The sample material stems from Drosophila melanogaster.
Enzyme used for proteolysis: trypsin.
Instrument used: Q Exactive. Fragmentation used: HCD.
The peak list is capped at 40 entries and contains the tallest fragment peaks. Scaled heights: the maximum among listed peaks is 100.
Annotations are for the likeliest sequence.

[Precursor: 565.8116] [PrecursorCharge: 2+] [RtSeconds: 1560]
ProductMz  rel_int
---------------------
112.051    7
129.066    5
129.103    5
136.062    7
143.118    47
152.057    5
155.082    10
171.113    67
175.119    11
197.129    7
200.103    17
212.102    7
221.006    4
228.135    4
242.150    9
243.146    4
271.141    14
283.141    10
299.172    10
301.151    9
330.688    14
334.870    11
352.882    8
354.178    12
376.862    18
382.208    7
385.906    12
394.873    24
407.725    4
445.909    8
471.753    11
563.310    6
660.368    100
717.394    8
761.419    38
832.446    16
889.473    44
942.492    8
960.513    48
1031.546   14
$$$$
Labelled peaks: y1 +R 175.119 | y5 563.310 | y6 +P 660.368 | y6++ 330.688 | y7 +T 761.419 | y8 +A 832.446 | y9 +G 889.473 | y10 +A 960.513 | y11 +A 1031.546 | b2 +VA 171.113 | b3 +A 242.150 | b4 +G 299.172 | y8-H2O++ 407.725 | y10-H2O++ 471.753 | a2 143.118 | internal-AG 129.066 | internal-AAG 200.103 | internal-AAGA 271.141 | internal-AGAT 301.151
Assignment: VAAGATPTTVSR
Match confidence: 0.99
Competing matches: -
Modifications: none
Chemical formula: C47H83N15O17
Bond coverage: 8 of 11
Protein: Protein bunched, class 2/F/G isoform (bun, Q24523)
Protein positions: 98-109
Protein's organism: Drosophila melanogaster